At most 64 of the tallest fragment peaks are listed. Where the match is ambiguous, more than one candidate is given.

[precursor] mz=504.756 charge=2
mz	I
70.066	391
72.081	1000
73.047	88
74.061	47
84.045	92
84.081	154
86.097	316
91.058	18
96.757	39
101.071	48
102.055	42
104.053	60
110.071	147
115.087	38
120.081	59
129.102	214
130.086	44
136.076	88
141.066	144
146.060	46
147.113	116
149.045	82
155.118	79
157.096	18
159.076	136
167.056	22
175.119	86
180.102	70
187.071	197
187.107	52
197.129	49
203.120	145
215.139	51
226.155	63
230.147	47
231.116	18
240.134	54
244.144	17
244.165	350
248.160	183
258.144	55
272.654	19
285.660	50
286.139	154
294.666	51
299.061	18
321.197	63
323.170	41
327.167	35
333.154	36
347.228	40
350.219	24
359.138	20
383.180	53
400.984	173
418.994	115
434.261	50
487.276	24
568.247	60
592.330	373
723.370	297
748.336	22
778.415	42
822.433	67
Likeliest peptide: ADVMSASVTK (prob. 99%)
Elemental formula: C41H73N11O16S
Share of listed intensity explained: 51%
Bond coverage: 7 of 9
Protein match: Uncharacterized protein (TRIADDRAFT_63461, B3RIV0)
Location: 616-625
Observed mass: 1007.497 Da
Residues whose order the peaks leave open: A1-D2, S5-A6
Peak labels: 72.081 is Imm-V; 74.061 is Imm-T; 84.081 is Imm-K-NH3; 104.053 is Imm-M; 129.102 is y1-H2O; 130.086 is y1-NH3; 147.113 is y1; 159.076 is a2; 187.071 is b2; 187.107 is internal SV; 203.120 is internal VM-CO; 230.147 is y2-H2O; 231.116 is internal VM; 244.144 is y5-H2O 2+; 248.160 is y2; 258.144 is a3; 286.139 is b3; 347.228 is y3; 434.261 is y4; 592.330 is y6; 723.370 is y7; 822.433 is y8

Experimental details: This one is from Trichoplax sp. H2. Sample conditions: material: whole animals. Cleaved with trypsin. Instrument = Q Exactive; fragmentation = HCD.